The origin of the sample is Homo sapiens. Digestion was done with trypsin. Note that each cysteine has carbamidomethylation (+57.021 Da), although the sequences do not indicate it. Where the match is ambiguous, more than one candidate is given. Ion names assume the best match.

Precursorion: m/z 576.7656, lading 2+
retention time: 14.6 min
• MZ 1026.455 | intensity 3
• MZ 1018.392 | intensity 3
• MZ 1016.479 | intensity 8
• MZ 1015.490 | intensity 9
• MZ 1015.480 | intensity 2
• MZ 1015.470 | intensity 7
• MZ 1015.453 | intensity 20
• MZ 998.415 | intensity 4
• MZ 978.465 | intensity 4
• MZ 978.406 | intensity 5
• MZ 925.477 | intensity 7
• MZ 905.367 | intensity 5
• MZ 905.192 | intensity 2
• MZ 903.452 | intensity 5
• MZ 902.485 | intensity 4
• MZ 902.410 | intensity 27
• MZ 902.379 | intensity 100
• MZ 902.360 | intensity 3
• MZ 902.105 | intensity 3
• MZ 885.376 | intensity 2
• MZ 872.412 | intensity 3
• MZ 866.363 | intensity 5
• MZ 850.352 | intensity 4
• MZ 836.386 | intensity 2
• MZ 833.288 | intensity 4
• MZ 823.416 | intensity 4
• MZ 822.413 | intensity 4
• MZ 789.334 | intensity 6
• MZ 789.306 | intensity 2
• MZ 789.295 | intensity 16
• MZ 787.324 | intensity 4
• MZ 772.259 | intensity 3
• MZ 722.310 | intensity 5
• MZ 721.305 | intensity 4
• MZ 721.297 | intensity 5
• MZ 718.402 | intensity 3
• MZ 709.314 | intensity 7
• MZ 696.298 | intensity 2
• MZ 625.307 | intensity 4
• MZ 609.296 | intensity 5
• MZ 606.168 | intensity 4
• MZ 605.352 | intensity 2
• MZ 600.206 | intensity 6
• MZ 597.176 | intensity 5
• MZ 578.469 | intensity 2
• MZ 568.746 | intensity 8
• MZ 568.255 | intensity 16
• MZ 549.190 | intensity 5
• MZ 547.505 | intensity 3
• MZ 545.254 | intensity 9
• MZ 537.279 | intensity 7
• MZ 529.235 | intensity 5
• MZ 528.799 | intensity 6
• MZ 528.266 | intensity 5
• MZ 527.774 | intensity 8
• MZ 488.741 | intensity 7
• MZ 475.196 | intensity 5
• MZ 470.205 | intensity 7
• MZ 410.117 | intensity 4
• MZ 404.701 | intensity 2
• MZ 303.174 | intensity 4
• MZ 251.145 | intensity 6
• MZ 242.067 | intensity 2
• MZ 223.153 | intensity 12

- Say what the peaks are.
  y2 +QR 303.174 | y5 +Y[+79.9663]NE 789.295 | y6 +L 902.379 | y7 +I 1015.453 | b5 721.305 | b6 +E 850.352 | b7 +Q 978.406 | y4-NH3 529.235 | y5-NH3 772.259 | y7-NH3 998.415 | a2 223.153 | p-H3PO4(2+) 527.774 | p-NH3(2+) 568.255 | ILY[+79.9663] internal 470.205 | LY[+79.9663]NE internal 600.206

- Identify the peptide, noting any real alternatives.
  HILY[+79.9663]NEQR
Estimated confidence: 0.99